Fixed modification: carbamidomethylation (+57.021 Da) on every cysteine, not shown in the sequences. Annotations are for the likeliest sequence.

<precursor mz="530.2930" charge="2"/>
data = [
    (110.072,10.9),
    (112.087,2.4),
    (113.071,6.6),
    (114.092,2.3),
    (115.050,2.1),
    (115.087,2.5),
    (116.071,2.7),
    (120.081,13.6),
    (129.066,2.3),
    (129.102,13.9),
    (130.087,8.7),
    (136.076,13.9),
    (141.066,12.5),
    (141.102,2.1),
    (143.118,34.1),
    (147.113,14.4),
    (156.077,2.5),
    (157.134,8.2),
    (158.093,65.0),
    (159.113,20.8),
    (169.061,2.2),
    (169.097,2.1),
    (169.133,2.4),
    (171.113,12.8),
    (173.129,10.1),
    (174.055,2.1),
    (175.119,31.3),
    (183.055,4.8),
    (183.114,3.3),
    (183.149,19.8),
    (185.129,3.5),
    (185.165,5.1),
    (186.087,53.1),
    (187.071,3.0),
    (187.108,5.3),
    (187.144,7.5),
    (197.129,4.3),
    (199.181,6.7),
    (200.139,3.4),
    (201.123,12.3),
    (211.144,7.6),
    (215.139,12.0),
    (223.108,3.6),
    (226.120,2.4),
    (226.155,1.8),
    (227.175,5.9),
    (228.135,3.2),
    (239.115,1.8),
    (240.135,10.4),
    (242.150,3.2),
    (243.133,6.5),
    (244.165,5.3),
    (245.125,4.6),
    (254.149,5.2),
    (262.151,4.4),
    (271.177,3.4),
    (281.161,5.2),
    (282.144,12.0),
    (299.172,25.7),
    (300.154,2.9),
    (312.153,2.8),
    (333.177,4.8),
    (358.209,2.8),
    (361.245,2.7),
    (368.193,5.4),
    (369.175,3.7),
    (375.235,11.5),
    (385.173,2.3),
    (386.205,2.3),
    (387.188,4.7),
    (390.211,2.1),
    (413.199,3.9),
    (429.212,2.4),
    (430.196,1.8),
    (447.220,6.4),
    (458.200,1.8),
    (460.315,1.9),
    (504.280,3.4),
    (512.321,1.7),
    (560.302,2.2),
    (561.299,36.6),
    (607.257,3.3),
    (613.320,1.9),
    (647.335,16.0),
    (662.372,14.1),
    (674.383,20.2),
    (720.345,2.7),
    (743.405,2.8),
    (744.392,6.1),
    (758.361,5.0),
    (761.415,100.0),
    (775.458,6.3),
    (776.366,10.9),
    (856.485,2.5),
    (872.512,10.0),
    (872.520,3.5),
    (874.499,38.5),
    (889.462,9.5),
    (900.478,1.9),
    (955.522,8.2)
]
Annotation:
imm(R-NH3): 112.087
int(LG-CO): 143.118
int(AI-CO): 157.134
a2: 158.093
b2-NH3: 169.061
int(LG): 171.113
int(IS-CO): 173.129
y1: 175.119
int(IS-H2O): 183.114
int(AI): 185.129
b2: 186.087
int(GE): 187.071
int(IS): 201.123
int(EL-CO): 215.139
int(EL): 243.133
y2-NH3: 245.125
y2: 262.151
a3: 271.177
b3-H2O: 281.161
b3-NH3: 282.144
b3: 299.172
int(LGE): 300.154
y3-NH3: 358.209
b4-H2O: 368.193
b4-NH3: 369.175
y3: 375.235
b4: 386.205
int(SLGE): 387.188
y4: 504.280
y5: 561.299
y6: 674.383
y7-H2O: 743.405
y7-NH3: 744.392
y7: 761.415
y8-H2O: 856.485
y8: 874.499
Interpretation: NAISLGELSR
Confidence: 99%
Modified residues: none | Formula: C44H78N14O16 | Mass error: -0.5 ppm | Explained intensity: 60% | Bond coverage: 8 of 9 | Stretches of unproven order: N1-A2

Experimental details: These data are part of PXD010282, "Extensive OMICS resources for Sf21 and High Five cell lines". The study covers Spodoptera frugiperda and Trichoplusia ni. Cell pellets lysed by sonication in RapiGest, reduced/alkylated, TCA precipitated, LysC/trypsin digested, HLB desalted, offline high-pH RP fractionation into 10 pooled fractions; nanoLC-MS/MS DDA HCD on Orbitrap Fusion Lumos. The sample: strain: Sf21; material: cells; extract: tryptic peptides, high pH reversed-phase prefractionated; method: MaxQuant Andromeda peak list, HCD FTMS. Protease: trypsin. Fragment peaks have been charge-reduced to 1+ wherever their charge could be determined.